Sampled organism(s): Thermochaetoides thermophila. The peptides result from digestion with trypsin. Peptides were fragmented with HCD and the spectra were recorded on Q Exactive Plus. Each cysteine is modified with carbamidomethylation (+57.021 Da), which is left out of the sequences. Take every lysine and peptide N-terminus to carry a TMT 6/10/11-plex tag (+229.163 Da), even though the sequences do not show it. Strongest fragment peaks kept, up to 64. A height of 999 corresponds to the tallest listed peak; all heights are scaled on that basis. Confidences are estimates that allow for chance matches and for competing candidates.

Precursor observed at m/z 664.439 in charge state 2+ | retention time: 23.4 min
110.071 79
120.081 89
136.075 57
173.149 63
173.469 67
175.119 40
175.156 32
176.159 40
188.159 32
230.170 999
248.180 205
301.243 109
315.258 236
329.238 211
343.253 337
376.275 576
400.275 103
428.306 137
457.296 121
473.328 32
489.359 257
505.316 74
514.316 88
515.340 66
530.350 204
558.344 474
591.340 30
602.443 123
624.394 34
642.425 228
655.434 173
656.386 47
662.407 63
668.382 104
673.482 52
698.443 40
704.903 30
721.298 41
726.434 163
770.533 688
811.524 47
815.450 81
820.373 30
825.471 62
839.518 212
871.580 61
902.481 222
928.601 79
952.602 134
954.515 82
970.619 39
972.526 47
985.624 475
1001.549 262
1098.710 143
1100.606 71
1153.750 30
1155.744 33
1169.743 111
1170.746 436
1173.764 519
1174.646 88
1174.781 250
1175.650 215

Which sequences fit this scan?
  IGGTPALLK: 0.99

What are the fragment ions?
230.170	tag ion
770.533	y5+
376.275	y1+
985.624	y8+
558.344	b4+
343.253	b1+
489.359	y2+
315.258	a1+
839.518	b7+
530.350	a4+
655.434	precursor-H2O++
726.434	b6+
952.602	b8+
602.443	y3+
457.296	b3+
400.275	b2+
928.601	y7+
871.580	y6+
673.482	y4+
811.524	a7+
698.443	a6+

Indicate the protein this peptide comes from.
dihydroxy-acid dehydratase (CTHT_0068400, G0SH22, Chaetomium thermophilum), residues 361 to 369.

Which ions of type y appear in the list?
y1, y2, y3, y4, y5, y6, y7 and y8.